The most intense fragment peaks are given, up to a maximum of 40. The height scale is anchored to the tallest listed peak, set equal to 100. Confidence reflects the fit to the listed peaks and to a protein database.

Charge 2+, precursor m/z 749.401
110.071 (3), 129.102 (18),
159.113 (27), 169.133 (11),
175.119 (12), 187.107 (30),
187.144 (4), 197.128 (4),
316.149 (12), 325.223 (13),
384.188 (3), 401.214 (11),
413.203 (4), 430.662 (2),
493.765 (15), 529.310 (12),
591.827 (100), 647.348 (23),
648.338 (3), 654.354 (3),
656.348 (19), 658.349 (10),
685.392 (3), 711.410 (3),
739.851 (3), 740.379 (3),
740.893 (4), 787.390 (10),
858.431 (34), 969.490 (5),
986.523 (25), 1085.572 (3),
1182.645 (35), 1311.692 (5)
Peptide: SVEPVKAEEKPER (prob. 99%)
Theoretical neutral mass: 1496.7835 Da | Cleavages seen: 10 of 12 | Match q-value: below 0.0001 | Measured neutral mass: 1496.787 Da | Order not shown by the fragments: S1-V2, P11-E12
Peaks accounted for:
159.113	a2
169.133	int PV-CO
175.119	y1
187.107	b2
197.128	int PV
316.149	b3
325.223	int PVK
384.188	y3-NH3
401.214	y3
413.203	b4
493.765	y8++
529.310	y4
591.827	y10++
647.348	y11-H2O++
656.348	y11++
658.349	y5
711.410	b7
740.893	prec-NH3++
787.390	y6
858.431	y7
969.490	b9
986.523	y8
1182.645	y10
1311.692	y11

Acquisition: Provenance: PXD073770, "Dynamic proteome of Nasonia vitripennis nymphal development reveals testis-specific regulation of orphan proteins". The sample comes from Nasonia vitripennis. Protein cleavage by trypsin. Instrument: Q Exactive HF.